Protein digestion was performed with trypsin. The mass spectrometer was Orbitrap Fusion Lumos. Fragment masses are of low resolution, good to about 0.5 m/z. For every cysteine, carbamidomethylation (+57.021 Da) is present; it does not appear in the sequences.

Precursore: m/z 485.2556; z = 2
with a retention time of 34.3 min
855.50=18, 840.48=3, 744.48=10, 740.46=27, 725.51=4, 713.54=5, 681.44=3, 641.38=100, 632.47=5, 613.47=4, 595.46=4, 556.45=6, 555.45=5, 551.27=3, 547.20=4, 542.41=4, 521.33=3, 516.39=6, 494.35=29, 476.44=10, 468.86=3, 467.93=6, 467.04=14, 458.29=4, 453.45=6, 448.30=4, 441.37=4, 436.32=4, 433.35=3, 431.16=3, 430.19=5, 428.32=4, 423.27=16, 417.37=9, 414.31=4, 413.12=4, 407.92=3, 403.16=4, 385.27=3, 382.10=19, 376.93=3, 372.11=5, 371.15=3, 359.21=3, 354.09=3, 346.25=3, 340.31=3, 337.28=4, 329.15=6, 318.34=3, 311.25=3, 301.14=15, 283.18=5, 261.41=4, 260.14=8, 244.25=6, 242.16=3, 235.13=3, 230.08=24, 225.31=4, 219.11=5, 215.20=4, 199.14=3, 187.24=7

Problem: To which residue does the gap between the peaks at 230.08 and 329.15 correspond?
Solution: It works out to 99.07, which fits valine (V) (residue mass 99.07).

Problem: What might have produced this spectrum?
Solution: GGDVFAYLK, 0.99

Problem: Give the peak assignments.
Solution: 260.14: y2; 423.27: y3; 494.35: y4; 641.38: y5; 740.46: y6; 855.50: y7; 230.08: b3; 329.15: b4; 547.20: b6; 242.16: y2-H2O; 458.29: b5-H2O; 301.14: a4; 476.44: precursor-H2O++